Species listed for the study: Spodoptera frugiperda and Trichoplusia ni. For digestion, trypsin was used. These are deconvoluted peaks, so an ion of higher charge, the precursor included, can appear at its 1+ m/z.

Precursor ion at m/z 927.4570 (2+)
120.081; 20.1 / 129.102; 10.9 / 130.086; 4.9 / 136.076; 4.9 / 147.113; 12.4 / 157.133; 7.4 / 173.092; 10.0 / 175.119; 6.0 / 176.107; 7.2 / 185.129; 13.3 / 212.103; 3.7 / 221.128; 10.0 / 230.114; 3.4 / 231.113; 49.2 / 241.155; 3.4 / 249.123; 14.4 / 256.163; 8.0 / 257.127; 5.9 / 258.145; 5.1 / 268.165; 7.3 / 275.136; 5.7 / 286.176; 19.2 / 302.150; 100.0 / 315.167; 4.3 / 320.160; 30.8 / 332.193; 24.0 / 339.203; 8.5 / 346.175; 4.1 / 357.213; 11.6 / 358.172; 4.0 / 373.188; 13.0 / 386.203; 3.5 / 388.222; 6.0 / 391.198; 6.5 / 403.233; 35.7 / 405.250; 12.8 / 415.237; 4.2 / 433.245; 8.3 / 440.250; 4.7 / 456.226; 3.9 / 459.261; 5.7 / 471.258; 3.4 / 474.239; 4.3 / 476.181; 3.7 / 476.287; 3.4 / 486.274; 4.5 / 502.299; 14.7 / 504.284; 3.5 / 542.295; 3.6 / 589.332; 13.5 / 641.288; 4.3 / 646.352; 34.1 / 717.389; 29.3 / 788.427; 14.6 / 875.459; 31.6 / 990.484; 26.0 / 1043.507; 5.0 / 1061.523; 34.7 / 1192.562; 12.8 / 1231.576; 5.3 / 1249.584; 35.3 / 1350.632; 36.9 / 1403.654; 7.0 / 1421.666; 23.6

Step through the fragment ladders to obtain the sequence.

Precursor m/z 927.4570 at 2+ works out to 1852.899 Da neutral mass.

y series from the C-terminal end, starting value H2O + H+ (19.018):
y1 147.113: +128.095 = K
y3 332.193: +185.080 = a gap that fits A + N, or G + Q (order open)
y4 403.233: +71.040 = A
y5 502.299: +99.066 = V
y6 589.332: +87.033 = S
y7 646.352: +57.020 = G
y8 717.389: +71.037 = A
y9 788.427: +71.038 = A
y10 875.459: +87.032 = S
y11 990.484: +115.025 = D
y12 1061.523: +71.039 = A
y13 1192.562: +131.039 = M
y14 1249.584: +57.022 = G
y15 1350.632: +101.048 = T
y16 1421.666: +71.034 = A
Mass difference, last y ion to MH+: 432.24 = a gap, not read here

With a proton (1.007) as the starting point, the b ladder from the N-terminus reads:
b2 249.123: +248.116 = a gap that fits F + T (order open)
b3 320.160: +71.037 = A
b4 433.245: +113.085 = L/I
b5 504.284: +71.039 = A

Reading, N- to C-terminus: <248.116>ALATGMADSAAGSVA<185.080>K (unresolved stretches are given as masses). Leu and Ile weigh the same, so both are written L.

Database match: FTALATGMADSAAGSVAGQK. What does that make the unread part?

248.116 Da is FT, whose residues add up to 248.116.
185.080 Da is GQ, whose residues add up to 185.080.
Its calculated mass is 1852.899 Da, and the precursor gives 1852.899.

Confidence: very strong, 99%
Labelled peaks: 147.113 y(1) | 332.193 y(3) | 403.233 y(4) | 502.299 y(5) | 589.332 y(6) | 646.352 y(7) | 717.389 y(8) | 788.427 y(9) | 875.459 y(10) | 990.484 y(11) | 1061.523 y(12) | 1192.562 y(13) | 1249.584 y(14) | 1350.632 y(15) | 1421.666 y(16) | 249.123 b(2) | 320.160 b(3) | 433.245 b(4) | 504.284 b(5) | 129.102 y(1)-H2O | 130.086 y(1)-NH3 | 258.145 y(2)-NH3 | 315.167 y(3)-NH3 | 386.203 y(4)-NH3 | 1043.507 y(12)-H2O | 1231.576 y(14)-H2O | 1403.654 y(16)-H2O | 231.113 b(2)-H2O | 302.150 b(3)-H2O | 415.237 b(4)-H2O | 486.274 b(5)-H2O | 221.128 a(2) | 405.250 a(4) | 476.287 a(5) | 157.133 int AL-CO | 173.092 int TA | 185.129 int AL | 212.103 int ATG-H2O | 230.114 int ATG | 257.127 int AGQ | 268.165 int TAL-H2O | 286.176 int TAL | 357.213 int TALA | 120.081 F immonium